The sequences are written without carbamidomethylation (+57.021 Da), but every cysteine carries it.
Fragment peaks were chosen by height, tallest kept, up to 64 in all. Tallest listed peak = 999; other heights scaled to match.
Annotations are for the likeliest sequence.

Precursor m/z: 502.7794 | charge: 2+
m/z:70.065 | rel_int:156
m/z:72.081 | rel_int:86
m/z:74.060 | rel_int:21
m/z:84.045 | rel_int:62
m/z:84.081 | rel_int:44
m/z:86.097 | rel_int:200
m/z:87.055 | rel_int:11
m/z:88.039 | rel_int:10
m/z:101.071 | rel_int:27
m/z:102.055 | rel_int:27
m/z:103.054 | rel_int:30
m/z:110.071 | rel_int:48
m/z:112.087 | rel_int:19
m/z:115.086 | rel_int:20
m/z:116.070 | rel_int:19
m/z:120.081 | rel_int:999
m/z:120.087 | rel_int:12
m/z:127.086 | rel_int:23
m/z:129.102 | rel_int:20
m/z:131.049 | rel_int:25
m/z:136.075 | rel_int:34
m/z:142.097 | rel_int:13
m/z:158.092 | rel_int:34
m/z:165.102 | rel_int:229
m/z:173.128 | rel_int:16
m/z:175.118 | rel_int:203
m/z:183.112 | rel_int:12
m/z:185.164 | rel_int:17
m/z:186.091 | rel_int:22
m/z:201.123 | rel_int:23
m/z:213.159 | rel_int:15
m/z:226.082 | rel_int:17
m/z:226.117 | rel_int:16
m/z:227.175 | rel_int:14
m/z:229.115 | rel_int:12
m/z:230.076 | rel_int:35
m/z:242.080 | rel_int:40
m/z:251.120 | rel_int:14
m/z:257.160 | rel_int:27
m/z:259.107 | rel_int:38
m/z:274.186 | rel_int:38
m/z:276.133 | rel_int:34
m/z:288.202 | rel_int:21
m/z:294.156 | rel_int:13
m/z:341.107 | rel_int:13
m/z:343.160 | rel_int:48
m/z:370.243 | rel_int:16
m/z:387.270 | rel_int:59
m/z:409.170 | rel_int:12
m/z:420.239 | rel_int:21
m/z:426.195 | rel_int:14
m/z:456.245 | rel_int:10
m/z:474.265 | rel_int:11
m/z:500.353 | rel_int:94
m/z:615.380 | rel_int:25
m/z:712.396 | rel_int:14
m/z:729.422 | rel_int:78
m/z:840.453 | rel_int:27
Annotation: 72.081 imm V, 84.045 imm Q-NH3, 86.097 imm L/I, 87.055 imm N, 88.039 imm D, 101.071 imm Q, 112.087 imm R-NH3, 120.081 imm F, 158.092 y(1)-NH3, 175.118 y(1), 185.164 internal LV-CO, 201.123 internal DI-CO, 213.159 internal LV, 227.175 internal IL, 229.115 internal DI, 230.076 internal ND, 257.160 y(2)-NH3, 259.107 b(2)-NH3, 274.186 y(2), 276.133 b(2), 343.160 internal NDI, 370.243 y(3)-NH3, 387.270 y(3), 420.239 y(7)-H2O²⁺, 456.245 internal NDIL, 500.353 y(4), 615.380 y(5), 712.396 y(6)-NH3, 729.422 y(6), 840.453 y(7)-NH3
ID: FQNDILVR
Est. probability: 99%
Modified residues: none
Formula: C45H73N13O13
Calculated mass: 1003.5451 Da
Precursor mass error: -0.8 ppm
Intensity explained: 71%
Bond coverage: 6 of 7
Source protein: Albumin (ALB, A0A6I9IHM8)
Protein positions: 426-433
Protein's organism: Vicugna pacos
Neutral mass: 1003.544 Da
Cleavage: one end was not made by the enzyme

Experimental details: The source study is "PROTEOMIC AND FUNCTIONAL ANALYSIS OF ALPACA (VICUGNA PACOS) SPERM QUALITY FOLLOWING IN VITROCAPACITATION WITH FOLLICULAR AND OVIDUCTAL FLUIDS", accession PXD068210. Organism of origin: Vicugna pacos. The sample: material: follicular fluid; time: preovulatory (7-9 mm follicles). Protease for the digest: trypsin. Recorded with HCD fragmentation (instrument: Q Exactive).